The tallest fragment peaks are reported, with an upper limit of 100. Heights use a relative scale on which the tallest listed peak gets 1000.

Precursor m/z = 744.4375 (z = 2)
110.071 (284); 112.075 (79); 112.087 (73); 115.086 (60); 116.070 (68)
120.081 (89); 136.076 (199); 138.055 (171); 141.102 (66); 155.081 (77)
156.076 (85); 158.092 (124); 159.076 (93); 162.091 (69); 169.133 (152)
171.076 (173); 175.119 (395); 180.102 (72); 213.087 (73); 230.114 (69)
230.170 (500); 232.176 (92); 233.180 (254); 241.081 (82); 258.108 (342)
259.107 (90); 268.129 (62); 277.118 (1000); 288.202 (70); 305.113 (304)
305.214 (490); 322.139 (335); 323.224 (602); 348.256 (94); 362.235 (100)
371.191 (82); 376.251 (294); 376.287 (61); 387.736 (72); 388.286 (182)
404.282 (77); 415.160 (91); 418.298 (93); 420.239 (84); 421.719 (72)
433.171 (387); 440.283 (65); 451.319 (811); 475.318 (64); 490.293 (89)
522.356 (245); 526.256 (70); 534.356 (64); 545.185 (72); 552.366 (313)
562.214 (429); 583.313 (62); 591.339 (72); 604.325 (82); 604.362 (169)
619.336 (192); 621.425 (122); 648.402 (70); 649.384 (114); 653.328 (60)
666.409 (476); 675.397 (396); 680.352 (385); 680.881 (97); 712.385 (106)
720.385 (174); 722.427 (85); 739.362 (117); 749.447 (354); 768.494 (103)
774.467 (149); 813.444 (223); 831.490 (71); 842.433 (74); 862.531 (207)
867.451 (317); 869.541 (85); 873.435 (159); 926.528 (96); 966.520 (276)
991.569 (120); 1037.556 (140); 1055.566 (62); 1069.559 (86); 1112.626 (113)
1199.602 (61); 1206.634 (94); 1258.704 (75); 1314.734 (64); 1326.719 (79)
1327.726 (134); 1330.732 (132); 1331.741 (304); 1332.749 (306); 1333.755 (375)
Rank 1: [+304.2071]-ANETFVAK[+304.2071] (99%)
Modified residues: a TMTpro tag on the N-terminus and a TMTpro tag on K8 | Elemental formula: C55[13C]14H112N12[15N]4O19 | Calculated mass: 1486.8641 Da | Mass error: -2.4 ppm | Matched intensity: 21% | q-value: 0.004 | Source protein: Four and a half LIM domains protein 1 (FHL1, Q13642) | Species: Homo sapiens | Termini: one end was not made by the enzyme | Order taken from the database: none
Peak annotations: y1 (451.319), y2 (522.356), y3 (621.425), y4 (768.494), y5 (869.541), y7 (1112.626), b1 (376.251), b2 (490.293), b3 (619.336), b4 (720.385), b5 (867.451), b6 (966.520), b7 (1037.556), a1 (348.256), a3 (591.339), immonium F (120.081), whole tag (305.214)

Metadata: The sample was sourced from Homo sapiens. Digestion protease: trypsin. Instrument: Orbitrap Exploris 480, HCD.